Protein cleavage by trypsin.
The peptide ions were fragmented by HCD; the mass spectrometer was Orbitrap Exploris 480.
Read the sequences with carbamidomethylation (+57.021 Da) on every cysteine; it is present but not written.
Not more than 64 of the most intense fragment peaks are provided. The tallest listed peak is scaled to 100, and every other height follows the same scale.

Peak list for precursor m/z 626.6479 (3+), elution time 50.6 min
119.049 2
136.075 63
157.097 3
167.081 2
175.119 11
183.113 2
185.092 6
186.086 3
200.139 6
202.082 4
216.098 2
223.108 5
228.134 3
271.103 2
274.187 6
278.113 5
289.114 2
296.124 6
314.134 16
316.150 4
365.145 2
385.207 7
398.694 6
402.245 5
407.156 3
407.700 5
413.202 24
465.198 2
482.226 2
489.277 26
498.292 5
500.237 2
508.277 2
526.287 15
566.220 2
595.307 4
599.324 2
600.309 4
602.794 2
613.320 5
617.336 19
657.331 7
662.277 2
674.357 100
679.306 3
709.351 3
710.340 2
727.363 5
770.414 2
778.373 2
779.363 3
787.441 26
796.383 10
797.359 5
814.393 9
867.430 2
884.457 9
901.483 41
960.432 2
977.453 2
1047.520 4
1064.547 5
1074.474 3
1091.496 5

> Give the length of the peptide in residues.
The peptide is 17 residues long.

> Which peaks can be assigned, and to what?
175.119 [y(1)], 274.187 [y(2)], 402.245 [y(3)], 489.277 [y(4)], 617.336 [y(5)], 674.357 [y(6)], 787.441 [y(7)], 901.483 [y(8)], 1064.547 [y(9)], 185.092 [b(2)], 314.134 [b(3)], 413.202 [b(4)], 526.287 [b(5)], 613.320 [b(6)], 727.363 [b(7)], 814.393 [b(8)], 977.453 [b(9)], 1091.496 [b(10)], 599.324 [y(5)-H2O], 600.309 [y(5)-NH3], 657.331 [y(6)-NH3], 770.414 [y(7)-NH3], 884.457 [y(8)-NH3], 1047.520 [y(9)-NH3], 167.081 [b(2)-H2O], 296.124 [b(3)-H2O], 508.277 [b(5)-H2O], 595.307 [b(6)-H2O], 709.351 [b(7)-H2O], 710.340 [b(7)-NH3], 796.383 [b(8)-H2O], 797.359 [b(8)-NH3], 960.432 [b(9)-NH3], 1074.474 [b(10)-NH3], 157.097 [a(2)], 385.207 [a(4)], 498.292 [a(5)], 186.086 [int. GQ], 200.139 [int. NL-CO], 202.082 [int. SN], 216.098 [int. QS], 228.134 [int. NL], 271.103 [int. SNS-H2O], 278.113 [int. YN], 289.114 [int. SNS], 316.150 [int. SEV], 365.145 [int. NSY], 136.075 [Y immonium]

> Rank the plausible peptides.
1. PSEVLSNSYNLGQSQVR (99%)

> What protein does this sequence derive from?
Glycinin G5 (GY5, P04347, Glycine max), residues 486 to 502 (shared; other genes: 1).

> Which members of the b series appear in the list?
b2, b3, b4, b5, b6, b7, b8, b9 and b10.

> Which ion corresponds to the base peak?
That's y(6) at m/z 674.357, in other words the last 6 residues (GQSQVR), charge 1+.

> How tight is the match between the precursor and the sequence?
The theoretical value, m/z 626.6499, yields a relative error of -3.2 ppm.